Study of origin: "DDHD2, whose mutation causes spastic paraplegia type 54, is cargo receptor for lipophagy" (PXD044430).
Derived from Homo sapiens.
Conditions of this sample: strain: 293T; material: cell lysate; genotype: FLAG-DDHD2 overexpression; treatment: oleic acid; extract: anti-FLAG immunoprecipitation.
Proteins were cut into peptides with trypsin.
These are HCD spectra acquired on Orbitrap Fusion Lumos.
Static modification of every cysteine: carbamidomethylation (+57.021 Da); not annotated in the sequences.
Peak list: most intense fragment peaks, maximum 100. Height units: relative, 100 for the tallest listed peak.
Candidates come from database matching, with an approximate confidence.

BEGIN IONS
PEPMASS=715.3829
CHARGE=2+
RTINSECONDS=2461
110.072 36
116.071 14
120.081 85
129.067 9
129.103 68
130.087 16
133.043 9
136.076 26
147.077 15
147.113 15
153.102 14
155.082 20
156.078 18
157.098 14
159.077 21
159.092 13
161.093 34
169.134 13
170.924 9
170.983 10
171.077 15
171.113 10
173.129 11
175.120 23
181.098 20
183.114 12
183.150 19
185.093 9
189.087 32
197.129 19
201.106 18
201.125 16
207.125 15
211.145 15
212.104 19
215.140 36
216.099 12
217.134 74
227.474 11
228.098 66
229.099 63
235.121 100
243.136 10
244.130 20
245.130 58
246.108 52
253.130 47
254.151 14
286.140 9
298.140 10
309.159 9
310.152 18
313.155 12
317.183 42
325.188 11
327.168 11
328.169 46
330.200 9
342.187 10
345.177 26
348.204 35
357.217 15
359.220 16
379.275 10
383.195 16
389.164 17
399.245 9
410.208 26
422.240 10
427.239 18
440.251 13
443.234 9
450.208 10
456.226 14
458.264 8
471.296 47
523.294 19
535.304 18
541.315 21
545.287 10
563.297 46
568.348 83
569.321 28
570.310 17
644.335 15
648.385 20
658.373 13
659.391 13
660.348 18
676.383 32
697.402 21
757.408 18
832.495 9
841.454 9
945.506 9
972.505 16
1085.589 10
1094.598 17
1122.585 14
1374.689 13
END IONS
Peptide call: TSGVLSQPHLPFF, probability 99%
Formula: C68H100N16O18
Precursor error: +7.8 ppm
Intensity explained: 28%
Cleavages seen: 10 of 12
Protein match: Dual specificity mitogen-activated protein kinase kinase 7 (MAP2K7, O14733)
Position in protein: 406-418
Order not shown by the fragments: T1-S2
Ions assigned:
ion	m/z
F immonium	120.081
b3-H2O	228.098
b3	246.108
a4	317.183
H immonium	110.072
int(PHL)	348.204
a2	161.093
b2	189.087
y3	410.208
b4	345.177
int(SGV)	244.130
y4	523.294
y5	660.348
y6	757.408
y8	972.505
b2-H2O	171.077
b5-H2O	440.251
y2	313.155
b4-H2O	327.168
b6	545.287
int(SQPH)	450.208
y9	1085.589
y7++	443.234
b5	458.264